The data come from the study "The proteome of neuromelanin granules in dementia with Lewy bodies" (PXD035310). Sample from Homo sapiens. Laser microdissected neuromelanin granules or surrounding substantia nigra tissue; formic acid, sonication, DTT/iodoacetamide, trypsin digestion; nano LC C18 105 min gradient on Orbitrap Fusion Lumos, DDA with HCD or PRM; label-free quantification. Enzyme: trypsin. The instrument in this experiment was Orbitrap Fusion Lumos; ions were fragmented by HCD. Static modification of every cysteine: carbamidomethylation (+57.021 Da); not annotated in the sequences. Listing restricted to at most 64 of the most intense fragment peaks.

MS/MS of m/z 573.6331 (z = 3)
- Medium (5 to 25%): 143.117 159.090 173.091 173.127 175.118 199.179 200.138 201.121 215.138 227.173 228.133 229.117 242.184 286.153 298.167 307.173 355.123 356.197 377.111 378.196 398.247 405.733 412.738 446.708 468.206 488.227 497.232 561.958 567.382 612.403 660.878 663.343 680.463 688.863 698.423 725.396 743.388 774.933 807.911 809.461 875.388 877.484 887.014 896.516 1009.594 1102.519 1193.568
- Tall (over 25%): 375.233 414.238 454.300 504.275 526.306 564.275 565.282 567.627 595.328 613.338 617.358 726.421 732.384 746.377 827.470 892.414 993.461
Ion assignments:
int SL-CO 173.127
y1 175.118
int SL 201.121
int LT 215.138
int DL 229.117
b5-H2O^2 298.167
b5^2 307.173
y3 375.233
int TCD 377.111
b3 398.247
b7^2 414.238
y7^2 446.708
y8-H2O^2 488.227
y8^2 497.232
y4 504.275
b4 526.306
prec-H2O^3 567.627
b5-H2O 595.328
b5 613.338
y5 617.358
a6 698.423
b6 726.421
y6 732.384
b7-H2O 809.461
b7 827.470
y7-NH3 875.388
y7 892.414
y8 993.461
b9 1102.519
y10 1193.568
Plausible peptides:
  RQLQSLTCDLESLR: 0.99
Calculated monoisotopic mass: 1717.8781 Da; Source protein: Glial fibrillary acidic protein (GFAP, P14136); Order not fixed by the main ion series: R1-L3, S12-L13